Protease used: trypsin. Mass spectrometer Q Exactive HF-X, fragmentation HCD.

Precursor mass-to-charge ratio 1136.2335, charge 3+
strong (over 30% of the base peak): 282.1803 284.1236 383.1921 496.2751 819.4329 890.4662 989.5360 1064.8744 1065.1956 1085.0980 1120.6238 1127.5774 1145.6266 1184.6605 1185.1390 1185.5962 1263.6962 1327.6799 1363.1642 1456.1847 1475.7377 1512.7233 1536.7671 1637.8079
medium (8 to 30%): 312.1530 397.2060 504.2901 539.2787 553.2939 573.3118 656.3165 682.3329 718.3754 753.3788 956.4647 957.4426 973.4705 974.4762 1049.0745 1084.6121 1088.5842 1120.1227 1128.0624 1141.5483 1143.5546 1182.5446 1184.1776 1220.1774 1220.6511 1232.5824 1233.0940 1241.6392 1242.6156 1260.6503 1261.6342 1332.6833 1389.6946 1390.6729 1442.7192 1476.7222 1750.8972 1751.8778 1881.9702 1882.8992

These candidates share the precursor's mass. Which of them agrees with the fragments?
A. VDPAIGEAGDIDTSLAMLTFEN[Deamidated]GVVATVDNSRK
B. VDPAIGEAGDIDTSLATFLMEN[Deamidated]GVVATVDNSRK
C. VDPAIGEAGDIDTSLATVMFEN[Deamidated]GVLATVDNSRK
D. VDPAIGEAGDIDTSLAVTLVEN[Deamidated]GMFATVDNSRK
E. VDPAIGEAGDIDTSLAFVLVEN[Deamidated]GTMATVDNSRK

VDPAIGEAGDIDTSLAMLTFEN[Deamidated]GVVATVDNSRK (A). Match counts for b and y ions: 25 for A, 22 for B, 16 for C, 16 for D and 16 for E.

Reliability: near certain, 99%
Fragment assignments:
| m/z | ion |
|---|---|
| 282.1803 | PAI internal |
| 284.1236 | DPA internal |
| 312.1530 | b3 |
| 383.1921 | b4 |
| 397.2060 | DPAI internal |
| 496.2751 | b5 |
| 504.2901 | y4 |
| 539.2787 | PAIGEA internal |
| 553.2939 | b6 |
| 573.3118 | y11(2+) |
| 682.3329 | b7 |
| 718.3754 | y6 |
| 753.3788 | b8 |
| 819.4329 | y7 |
| 890.4662 | y8 |
| 989.5360 | y9 |
| 1088.5842 | y10 |
| 1127.5774 | y21(2+) |
| 1145.6266 | y11 |
| 1233.0940 | y23-17(2+) |
| 1241.6392 | y23(2+) |
| 1260.6503 | y12 |
| 1363.1642 | y26(2+) |
| 1389.6946 | y13 |
| 1456.1847 | y28(2+) |
| 1512.7233 | y29(2+) |
| 1536.7671 | y14 |
| 1637.8079 | y15 |
| 1750.8972 | y16 |
| 1751.8778 | b18-18 |
| 1881.9702 | y17 |